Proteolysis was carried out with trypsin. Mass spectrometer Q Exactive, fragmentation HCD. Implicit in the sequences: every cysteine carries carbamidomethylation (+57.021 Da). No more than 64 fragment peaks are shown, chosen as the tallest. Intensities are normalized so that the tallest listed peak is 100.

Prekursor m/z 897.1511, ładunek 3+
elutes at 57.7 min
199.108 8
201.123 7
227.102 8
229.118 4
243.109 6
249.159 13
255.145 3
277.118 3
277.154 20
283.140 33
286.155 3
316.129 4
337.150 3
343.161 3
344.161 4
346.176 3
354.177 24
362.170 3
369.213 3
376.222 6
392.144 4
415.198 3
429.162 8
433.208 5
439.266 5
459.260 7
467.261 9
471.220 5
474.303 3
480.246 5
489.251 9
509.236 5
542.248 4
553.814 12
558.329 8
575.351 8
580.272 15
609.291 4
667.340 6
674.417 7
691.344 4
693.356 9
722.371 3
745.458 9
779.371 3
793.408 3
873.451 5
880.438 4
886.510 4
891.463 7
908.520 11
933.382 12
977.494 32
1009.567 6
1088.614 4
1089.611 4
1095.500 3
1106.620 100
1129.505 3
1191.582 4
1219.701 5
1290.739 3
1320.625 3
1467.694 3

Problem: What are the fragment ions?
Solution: y4 = 474.303, y5 +T = 575.351, y6 +V = 674.417, y7 +A = 745.458, y8 +Y = 908.520, y9 +T = 1009.567, y10 +P = 1106.620, y10++ = 553.814, y11 +I = 1219.701, y12 +A = 1290.739, b2 +YL = 277.154, b3 +V = 376.222, b5 +WE = 691.344, b7 +SL = 891.463, y5-NH3 = 558.329, y10-H2O = 1088.614, b7-H2O = 873.451, a2 = 249.159, int(PT) = 199.108, int(SL) = 201.123, int(PE) = 227.102, int(PGQ) = 283.140, int(VW) = 286.155, int(WE) = 316.129, int(PTY-H2O) = 344.161, int(PGQA) = 354.177, int(PTY) = 362.170, int(VWE) = 415.198, int(PTYA) = 433.208, int(PGQAI) = 467.261, int(PEPGQ) = 509.236, int(PEPGQA) = 580.272, y10-H2O M+1 = 1089.611

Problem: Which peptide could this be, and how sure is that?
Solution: YLVWESLPEPGQAIPTYAVTSVLR
Match confidence: 99%

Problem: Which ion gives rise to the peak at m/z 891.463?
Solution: It is b7 at m/z 891.463: the first 7 residues (YLVWESL), charge 1+.

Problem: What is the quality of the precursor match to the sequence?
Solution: Calculated m/z: 897.1460; error: +5.6 ppm.